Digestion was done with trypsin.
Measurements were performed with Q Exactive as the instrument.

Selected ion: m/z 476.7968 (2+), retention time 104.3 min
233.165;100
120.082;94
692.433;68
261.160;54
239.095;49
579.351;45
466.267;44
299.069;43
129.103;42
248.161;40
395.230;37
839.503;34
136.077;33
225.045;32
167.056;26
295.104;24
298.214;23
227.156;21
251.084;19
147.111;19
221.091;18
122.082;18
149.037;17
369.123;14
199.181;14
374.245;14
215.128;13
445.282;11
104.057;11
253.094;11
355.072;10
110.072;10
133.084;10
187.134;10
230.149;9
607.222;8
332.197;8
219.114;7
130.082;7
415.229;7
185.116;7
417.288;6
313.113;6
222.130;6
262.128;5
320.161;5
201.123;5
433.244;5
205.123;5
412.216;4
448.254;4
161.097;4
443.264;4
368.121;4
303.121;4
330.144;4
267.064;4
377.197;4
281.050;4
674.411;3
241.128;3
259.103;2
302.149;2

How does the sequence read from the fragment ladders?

Precursor record: m/z 476.7968 | charge 2+ | neutral mass 951.579 Da.

y ions, from the C-terminus, starting at water plus a proton (19.018):
y1 147.111: +128.093 = K
y2 248.161: +101.050 = T
y3 395.230: +147.069 = F
y4 466.267: +71.037 = A
y5 579.351: +113.084 = L/I
y6 692.433: +113.082 = L/I
y7 839.503: +147.070 = F
Going from the last y ion to the whole peptide (MH+): 113.08 = L/I

b-ion series, N-terminus onward, starting at 1.007 (a proton):
b2 261.160: +260.153 = tentatively F + L/I, order unknown
b3 374.245: +113.085 = L/I

Peptide matched to the spectrum: IFIIAFTK, computed mass 951.579 Da. The masses do not tell L from I, so that choice is not read from the ladders.

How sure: confident
Identified fragments: 120.08 [F immonium], 129.10 [y1-H2O], 147.11 [y1], 219.11 [internal AF], 230.15 [y2-H2O], 233.17 [a2], 248.16 [y2], 261.16 [b2], 298.21 [internal IIA], 302.15 [internal AFT-H2O], 320.16 [internal AFT], 332.20 [internal IAF], 374.25 [b3], 395.23 [y3], 433.24 [internal IAFT], 445.28 [internal FIIA], 448.25 [y4-H2O], 466.27 [y4], 579.35 [y5], 692.43 [y6], 839.50 [y7]